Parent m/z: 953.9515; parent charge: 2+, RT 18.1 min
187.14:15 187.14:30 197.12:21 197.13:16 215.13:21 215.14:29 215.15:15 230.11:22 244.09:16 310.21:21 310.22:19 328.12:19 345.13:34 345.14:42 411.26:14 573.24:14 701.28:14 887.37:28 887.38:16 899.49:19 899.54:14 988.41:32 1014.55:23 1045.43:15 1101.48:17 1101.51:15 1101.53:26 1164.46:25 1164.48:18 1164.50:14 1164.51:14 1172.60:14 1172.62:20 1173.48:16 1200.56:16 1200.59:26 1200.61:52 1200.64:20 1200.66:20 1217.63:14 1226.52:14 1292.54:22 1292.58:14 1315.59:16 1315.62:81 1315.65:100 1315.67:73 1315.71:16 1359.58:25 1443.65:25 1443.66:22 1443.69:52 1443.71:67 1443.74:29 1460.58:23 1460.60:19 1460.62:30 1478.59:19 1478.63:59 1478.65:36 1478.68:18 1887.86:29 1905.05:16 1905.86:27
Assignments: 1164.48 y10, 1292.54 y11 +Q, 1478.63 y12 +W, 215.14 b2 +IT, 899.49 b7, 1014.55 b8 +D, 1200.61 b10 +GE, 1315.62 b11 +D, 1443.69 b12 +Q, 345.14 y3-H2O, 1460.60 y12-H2O, 197.13 b2-H2O, 310.21 b3-H2O, 411.26 b4-H2O, 187.14 a2
Ranking:
  ITLTWQRDGEDQTQDT	99%
Mods: none
Molecular formula: C79H123N23O32
Intensity explained: 30%
Bonds covered: 9 of 15
Order not fixed by the main ion series: I1-T2, L3-T4, G9-E10, T13-T16

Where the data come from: Species sampled: Homo sapiens. Experimental condition: run type: fraction series; strain: IHW09023; material: HLA-homozygous B lymphoblastoid cells; medium: RPMI with 15% fetal bovine serum and sodium pyruvate; extract: HLA-DQ-bound peptides (SPVL3 antibody affinity eluate); fraction: RP-HPLC fraction 20. No protease was used to prepare these peptides. The peptides were measured on TripleTOF 5600.